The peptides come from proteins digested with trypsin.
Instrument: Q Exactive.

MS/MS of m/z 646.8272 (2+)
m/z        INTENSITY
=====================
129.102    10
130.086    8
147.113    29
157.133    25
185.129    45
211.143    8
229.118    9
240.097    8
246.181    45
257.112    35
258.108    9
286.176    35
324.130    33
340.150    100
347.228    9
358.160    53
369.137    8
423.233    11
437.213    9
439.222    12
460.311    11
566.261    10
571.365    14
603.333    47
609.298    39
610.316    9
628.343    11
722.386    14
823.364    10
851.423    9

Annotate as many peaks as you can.
286.176 -> y3 +PLG, 423.233 -> y4 +H, 609.298 -> y6 +GE, 722.386 -> y7 +I, 851.423 -> y8 +E, 185.129 -> b2 +IA, 157.133 -> a2, 324.130 -> int GEH, 437.213 -> int IGEH

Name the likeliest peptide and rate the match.
IAEQEIGEHPLG
Match probability: 99%

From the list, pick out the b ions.
b2.

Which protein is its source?
Alkaline phosphatase (AFUA_2G03110, Q4WI47, Aspergillus fumigatus), residues 220 to 231.